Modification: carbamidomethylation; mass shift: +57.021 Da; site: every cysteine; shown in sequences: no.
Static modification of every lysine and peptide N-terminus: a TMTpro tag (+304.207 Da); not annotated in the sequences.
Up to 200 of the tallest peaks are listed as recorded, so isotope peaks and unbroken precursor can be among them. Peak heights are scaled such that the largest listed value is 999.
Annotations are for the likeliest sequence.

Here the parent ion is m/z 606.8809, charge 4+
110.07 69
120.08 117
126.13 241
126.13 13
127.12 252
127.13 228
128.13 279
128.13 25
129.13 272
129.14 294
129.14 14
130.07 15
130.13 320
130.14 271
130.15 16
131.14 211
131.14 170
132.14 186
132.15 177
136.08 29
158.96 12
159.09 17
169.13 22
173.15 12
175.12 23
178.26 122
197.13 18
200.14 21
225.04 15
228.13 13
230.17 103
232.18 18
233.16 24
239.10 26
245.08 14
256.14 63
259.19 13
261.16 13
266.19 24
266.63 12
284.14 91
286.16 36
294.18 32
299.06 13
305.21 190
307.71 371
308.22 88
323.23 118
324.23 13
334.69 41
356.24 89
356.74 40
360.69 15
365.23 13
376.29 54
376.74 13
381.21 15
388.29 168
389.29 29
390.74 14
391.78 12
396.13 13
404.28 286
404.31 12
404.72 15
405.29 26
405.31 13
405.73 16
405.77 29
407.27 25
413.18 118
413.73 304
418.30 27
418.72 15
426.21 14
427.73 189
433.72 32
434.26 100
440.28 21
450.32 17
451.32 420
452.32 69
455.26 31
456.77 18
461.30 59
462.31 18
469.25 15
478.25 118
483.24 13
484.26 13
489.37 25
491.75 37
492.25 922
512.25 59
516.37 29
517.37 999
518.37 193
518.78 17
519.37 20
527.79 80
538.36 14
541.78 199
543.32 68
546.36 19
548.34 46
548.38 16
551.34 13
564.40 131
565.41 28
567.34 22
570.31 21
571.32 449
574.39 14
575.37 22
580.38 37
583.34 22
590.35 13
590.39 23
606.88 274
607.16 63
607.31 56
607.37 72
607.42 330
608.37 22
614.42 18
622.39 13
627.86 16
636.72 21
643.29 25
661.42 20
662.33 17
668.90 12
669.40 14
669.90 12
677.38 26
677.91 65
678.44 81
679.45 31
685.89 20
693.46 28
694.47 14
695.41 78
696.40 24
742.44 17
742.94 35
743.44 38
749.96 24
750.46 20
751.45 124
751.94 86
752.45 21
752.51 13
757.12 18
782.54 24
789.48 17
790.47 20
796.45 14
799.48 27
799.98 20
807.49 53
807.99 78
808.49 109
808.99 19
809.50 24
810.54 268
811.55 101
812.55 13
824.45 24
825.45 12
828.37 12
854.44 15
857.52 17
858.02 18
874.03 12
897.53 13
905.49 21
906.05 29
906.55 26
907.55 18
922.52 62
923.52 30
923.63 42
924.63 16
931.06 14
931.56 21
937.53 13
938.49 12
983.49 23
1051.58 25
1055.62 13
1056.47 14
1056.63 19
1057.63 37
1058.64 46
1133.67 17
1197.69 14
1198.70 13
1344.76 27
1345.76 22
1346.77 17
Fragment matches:
  451.32 y1
  564.40 y2
  678.44 y3
  807.49 y4
  922.52 y5
  677.91 y6^2
  751.45 y7^2
  807.99 y8^2
  857.52 y9^2
  906.05 y10^2
  636.72 y11^3
  404.28 b1
  517.37 b2
  614.42 b3
  810.54 b5
  923.63 b6
  874.03 b10^2
  931.06 b11^2
  661.42 y3-NH3
  789.48 y4-H2O
  790.47 y4-NH3
  905.49 y5-NH3
  668.90 y6-H2O^2
  669.40 y6-NH3^2
  742.44 y7-H2O^2
  742.94 y7-NH3^2
  799.48 y8-NH3^2
  897.53 y10-NH3^2
  693.46 b4-H2O
  376.29 a1
  489.37 a2
  782.54 a5
  606.88 precursor^4
  294.18 internal PPV
  407.27 internal LPPV
  677.38 internal KDE
  695.41 internal FKD
  808.49 internal IFKD
  824.45 internal FKDE
  120.08 Imm-F
  305.21 intact tag
  126.13 reporter ion
  126.13 reporter ion
  127.12 reporter ion
  127.13 reporter ion
  128.13 reporter ion
  128.13 reporter ion
  129.13 reporter ion
  129.14 reporter ion
  129.14 reporter ion
  130.13 reporter ion
  130.14 reporter ion
  130.15 reporter ion
  131.14 reporter ion
  131.14 reporter ion
  132.14 reporter ion
  132.15 reporter ion
  405.29 b1 isotope
  452.32 y1 isotope
  518.37 b2 isotope
  519.37 b2 2nd isotope
  565.41 y2 isotope
  669.90 y6-NH3^2 isotope
  679.45 y3 isotope
  694.47 b4-H2O isotope
  743.44 y7-NH3^2 isotope
  751.94 y7^2 isotope
  752.45 y7^2 2nd isotope
  799.98 y8-NH3^2 isotope
  809.50 internal IFKD isotope
  811.55 b5 isotope
  812.55 b5 2nd isotope
  825.45 internal FKDE isotope
  858.02 y9^2 isotope
  906.55 y10^2 isotope
  923.52 y5 isotope
  924.63 b6 isotope
  931.56 b11^2 isotope
Suggested sequence: VLPPVIFKDENLK
Chance of being right: 0.99
Not ruled out: -
Formula: C96[13C]21H193N19[15N]6O28
Theoretical neutral mass: 2423.4974 Da
Error: -1.2 ppm
Explained intensity: 55%
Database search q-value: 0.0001
Protein: Small ribosomal subunit protein mS22 (Mrps22, Q9CXW2)
Position in protein: 203-215

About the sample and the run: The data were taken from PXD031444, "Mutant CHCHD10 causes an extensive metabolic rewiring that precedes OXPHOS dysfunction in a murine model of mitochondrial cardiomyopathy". This one is from Mus musculus. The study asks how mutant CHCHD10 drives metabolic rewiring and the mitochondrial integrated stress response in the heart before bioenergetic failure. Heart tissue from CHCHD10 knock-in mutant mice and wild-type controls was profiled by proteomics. Sample conditions: material: heart. Digestion protease: trypsin. Precursors were fragmented using HCD; instrument: Orbitrap Fusion Lumos.